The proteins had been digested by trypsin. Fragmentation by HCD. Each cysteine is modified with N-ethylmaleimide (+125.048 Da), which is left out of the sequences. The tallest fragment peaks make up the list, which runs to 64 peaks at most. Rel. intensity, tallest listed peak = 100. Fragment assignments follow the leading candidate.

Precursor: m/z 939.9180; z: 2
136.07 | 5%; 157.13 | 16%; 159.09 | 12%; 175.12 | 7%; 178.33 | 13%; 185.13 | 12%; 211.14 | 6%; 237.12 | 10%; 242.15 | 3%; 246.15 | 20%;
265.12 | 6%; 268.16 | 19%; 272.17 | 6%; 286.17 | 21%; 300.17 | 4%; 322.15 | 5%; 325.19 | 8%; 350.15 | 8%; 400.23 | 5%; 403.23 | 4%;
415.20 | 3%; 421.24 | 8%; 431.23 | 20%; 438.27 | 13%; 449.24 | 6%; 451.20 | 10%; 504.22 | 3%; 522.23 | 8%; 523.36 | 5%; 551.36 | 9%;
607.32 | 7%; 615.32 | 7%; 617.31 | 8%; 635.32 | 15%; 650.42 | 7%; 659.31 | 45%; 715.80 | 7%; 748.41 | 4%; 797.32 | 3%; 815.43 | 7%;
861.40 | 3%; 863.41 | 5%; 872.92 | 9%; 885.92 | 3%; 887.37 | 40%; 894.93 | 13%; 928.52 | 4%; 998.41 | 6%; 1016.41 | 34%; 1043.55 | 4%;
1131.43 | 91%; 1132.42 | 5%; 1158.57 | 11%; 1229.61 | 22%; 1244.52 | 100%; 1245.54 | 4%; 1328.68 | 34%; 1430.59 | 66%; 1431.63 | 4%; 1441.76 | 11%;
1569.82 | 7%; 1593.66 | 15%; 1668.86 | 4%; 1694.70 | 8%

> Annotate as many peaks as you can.
136.07 = Imm-Y | 157.13 = a2 | 159.09 = Imm-W | 175.12 = y1 | 185.13 = b2 | 237.12 = int. TY-CO | 246.15 = y2 | 265.12 = int. TY | 268.16 = b3-H2O | 272.17 = int. WL-CO | 286.17 = b3 | 300.17 = int. WL | 322.15 = int. YW-CO | 350.15 = int. YW | 415.20 = int. WLD | 421.24 = a4 | 431.23 = b4-H2O | 449.24 = b4 | 451.20 = int. TYW | 607.32 = a5 | 617.31 = b5-H2O | 635.32 = b5 | 659.31 = y6 | 715.80 = y11^2+ | 887.37 = y7 | 998.41 = y8-H2O | 1016.41 = y8 | 1131.43 = y9 | 1244.52 = y10 | 1430.59 = y11 | 1593.66 = y12 | 1694.70 = y13

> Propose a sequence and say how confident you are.
AITYWLDECPSNDAR
Estimated confidence: 99%

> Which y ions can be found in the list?
y1, y2, y6, y7, y8, y9, y10, y11, y12 and y13.

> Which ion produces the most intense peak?
m/z 1244.52 corresponds to y10, i.e. the last 10 residues (LDECPSNDAR), charge 1+.

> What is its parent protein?
BY PROTMAP: gi|342321222|gb|EGU13157.1| Nucleoporin [Rhodotorula glutinis ATCC 204091] (FGENESH: predicted gene_12.65, A0A0K3CK19, Rhodotorula toruloides), residues 1495 to 1509 (other genes whose proteins hold it: 2).

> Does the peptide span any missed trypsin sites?
None present.